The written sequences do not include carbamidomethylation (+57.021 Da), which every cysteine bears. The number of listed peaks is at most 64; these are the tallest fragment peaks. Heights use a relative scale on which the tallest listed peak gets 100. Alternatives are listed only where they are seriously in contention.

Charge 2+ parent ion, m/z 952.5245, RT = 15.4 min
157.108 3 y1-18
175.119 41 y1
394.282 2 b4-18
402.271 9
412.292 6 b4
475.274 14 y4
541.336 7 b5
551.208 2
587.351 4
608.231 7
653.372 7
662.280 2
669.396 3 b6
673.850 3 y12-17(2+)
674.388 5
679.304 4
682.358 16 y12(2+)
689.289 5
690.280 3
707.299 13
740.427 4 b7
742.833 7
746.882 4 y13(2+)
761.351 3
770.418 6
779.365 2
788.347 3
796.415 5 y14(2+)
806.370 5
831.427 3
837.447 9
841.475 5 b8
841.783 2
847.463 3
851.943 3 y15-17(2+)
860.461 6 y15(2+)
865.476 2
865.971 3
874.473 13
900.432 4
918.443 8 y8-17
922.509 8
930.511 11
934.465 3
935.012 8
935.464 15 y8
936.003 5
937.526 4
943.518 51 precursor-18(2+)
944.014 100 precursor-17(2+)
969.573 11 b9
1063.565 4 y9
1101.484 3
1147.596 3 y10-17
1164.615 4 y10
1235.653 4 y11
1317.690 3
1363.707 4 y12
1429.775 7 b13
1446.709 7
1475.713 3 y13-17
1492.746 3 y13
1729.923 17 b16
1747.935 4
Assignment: AIKVEQATKPSFESGRR
Certainty: 99%
Formula: C82H138N26O26
Calculated monoisotopic mass: 1903.0276 Da
Precursor error: +3.6 ppm
Intensity explained: 66%
Backbone bonds with an ion: 10 of 16
Protein: RNA-binding motif protein, X chromosome (RBMX, P38159)
Stretches of unproven order: A1-I2, P10-E13, S14-R16

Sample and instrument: The biological material was derived from Homo sapiens. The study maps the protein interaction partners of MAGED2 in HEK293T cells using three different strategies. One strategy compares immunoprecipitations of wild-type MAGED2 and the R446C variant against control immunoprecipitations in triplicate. The peptides result from digestion with trypsin. MS/MS fragmentation: HCD.